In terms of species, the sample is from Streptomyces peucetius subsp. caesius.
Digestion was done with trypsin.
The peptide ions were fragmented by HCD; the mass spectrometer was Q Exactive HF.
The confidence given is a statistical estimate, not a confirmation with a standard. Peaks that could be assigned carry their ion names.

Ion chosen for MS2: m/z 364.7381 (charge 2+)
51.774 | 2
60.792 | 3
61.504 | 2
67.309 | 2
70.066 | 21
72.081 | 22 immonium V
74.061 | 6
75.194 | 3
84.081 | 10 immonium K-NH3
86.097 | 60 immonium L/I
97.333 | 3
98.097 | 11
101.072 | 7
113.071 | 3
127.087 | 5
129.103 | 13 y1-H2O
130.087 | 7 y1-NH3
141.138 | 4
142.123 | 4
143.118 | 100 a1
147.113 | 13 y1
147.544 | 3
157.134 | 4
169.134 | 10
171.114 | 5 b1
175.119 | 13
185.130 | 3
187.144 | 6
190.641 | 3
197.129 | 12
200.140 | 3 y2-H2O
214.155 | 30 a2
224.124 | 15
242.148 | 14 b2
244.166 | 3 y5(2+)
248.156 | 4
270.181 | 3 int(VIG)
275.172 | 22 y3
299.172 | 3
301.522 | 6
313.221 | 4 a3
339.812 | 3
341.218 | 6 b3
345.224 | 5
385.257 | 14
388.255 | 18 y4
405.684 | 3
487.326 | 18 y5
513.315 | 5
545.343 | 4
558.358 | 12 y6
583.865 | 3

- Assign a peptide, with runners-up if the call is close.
  (+57.02)-LAVIGAK
Confidence in the match: 85%
Other candidates: something else - 15%

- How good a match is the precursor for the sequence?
  The mass error is +3.3 ppm, as the calculated m/z is 364.7369.

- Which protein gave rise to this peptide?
  Dihydrolipoamide acetyltransferase component of pyruvate dehydrogenase complex (sucB, A0ABY6I6W8), residues 210 to 216.

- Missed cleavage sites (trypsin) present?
  None were missed.

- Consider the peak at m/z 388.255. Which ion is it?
  For m/z 388.255, the assignment is y4: the last 4 residues (IGAK), charge 1+.